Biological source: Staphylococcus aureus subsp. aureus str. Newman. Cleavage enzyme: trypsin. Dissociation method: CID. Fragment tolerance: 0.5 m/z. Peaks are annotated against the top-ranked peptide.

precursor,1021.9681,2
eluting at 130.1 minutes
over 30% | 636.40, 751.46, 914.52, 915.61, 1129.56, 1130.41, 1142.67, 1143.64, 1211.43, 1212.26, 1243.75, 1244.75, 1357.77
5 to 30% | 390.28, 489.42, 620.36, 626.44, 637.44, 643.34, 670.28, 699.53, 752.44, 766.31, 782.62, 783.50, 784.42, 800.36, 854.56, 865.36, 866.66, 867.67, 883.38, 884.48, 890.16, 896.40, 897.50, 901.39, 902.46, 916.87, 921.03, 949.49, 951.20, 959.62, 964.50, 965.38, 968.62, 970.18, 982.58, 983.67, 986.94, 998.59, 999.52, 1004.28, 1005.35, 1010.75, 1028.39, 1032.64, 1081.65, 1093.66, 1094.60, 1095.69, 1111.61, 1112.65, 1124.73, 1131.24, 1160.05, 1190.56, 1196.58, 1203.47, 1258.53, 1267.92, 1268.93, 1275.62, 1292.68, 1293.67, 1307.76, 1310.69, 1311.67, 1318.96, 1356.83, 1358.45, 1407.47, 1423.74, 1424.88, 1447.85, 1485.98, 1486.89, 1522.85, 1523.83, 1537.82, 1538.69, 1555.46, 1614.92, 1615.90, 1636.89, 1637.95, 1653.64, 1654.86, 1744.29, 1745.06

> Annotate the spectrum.
ion	m/z
y3+ +QSR	390.28
y4+ +V	489.42
y5+ +F	636.40
y6+ +D	751.46
y7+ +Y	914.52
y9+ +DI	1142.67
y10+ +T	1243.75
y11+ +L	1356.83
y13+ +EE	1614.92
b7+	800.36
b8+ +T	901.39
b10+ +DI	1129.56
b11+ +Y	1292.68
y7-NH3+	897.50
y9-H2O+	1124.73
b6-NH3+	670.28
b7-NH3+	783.50
b8-H2O+	883.38
b8-NH3+	884.48
b9-H2O+	998.59
b9-NH3+	999.52
b10-H2O+	1111.61
b10-NH3+	1112.65
b11-NH3+	1275.62
b13-NH3+	1537.82
b14-NH3+	1636.89
y5+ isotope	637.44
y6+ isotope	752.44
b7-NH3+ isotope	784.42
y7+ isotope	915.61
y9+ isotope	1143.64
y10+ isotope	1244.75
b11+ isotope	1293.67
b13-NH3+ isotope	1538.69
y13+ isotope	1615.90
b14-NH3+ isotope	1637.95

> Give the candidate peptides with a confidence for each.
NANEEELTDIYDFVQSR (prob. 0.99)

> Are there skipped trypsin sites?
None were missed.

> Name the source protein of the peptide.
UPF0435 protein SAV1880 (SAV1880, Q99T01), residues 31 to 47.

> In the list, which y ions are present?
y3, y4, y5, y6, y7, y9, y10, y11 and y13.